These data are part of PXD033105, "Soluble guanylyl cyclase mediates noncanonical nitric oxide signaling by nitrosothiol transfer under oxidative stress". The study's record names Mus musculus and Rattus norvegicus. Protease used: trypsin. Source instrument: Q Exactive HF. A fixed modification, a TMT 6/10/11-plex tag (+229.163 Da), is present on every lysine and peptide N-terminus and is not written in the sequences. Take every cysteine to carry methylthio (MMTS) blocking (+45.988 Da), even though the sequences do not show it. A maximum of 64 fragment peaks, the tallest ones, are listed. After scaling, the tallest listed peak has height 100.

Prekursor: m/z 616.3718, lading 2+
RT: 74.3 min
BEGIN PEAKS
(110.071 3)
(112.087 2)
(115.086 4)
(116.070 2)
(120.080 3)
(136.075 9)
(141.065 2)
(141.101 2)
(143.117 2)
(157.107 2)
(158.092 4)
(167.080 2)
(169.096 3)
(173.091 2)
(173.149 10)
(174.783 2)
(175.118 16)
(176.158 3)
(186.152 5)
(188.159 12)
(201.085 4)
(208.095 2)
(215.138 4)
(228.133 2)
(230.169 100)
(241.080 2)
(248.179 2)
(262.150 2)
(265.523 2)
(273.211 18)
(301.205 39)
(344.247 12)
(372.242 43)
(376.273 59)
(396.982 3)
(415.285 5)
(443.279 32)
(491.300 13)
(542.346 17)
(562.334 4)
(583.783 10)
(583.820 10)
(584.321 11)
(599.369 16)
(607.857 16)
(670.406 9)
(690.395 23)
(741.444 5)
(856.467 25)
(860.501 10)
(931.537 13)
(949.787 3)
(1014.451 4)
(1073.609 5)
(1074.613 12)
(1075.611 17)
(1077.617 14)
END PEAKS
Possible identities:
1) AAAVGAAN[+0.9840]K (prob. 99%)
Matched intensity: 70%; Bonds covered: 8 of 8; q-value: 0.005; From protein: Vinculin (Vcl, P85972); Residues the ladder does not order: none
Fragment ions:
  376.273 y1
  491.300 y2
  562.334 y3
  690.395 y5
  860.501 y7
  931.537 y8
  301.205 b1
  372.242 b2
  443.279 b3
  542.346 b4
  599.369 b5
  670.406 b6
  741.444 b7
  856.467 b8
  273.211 a1
  344.247 a2
  415.285 a3
  607.857 prec-NH3^2
  228.133 internal AVG
  230.169 cleaved tag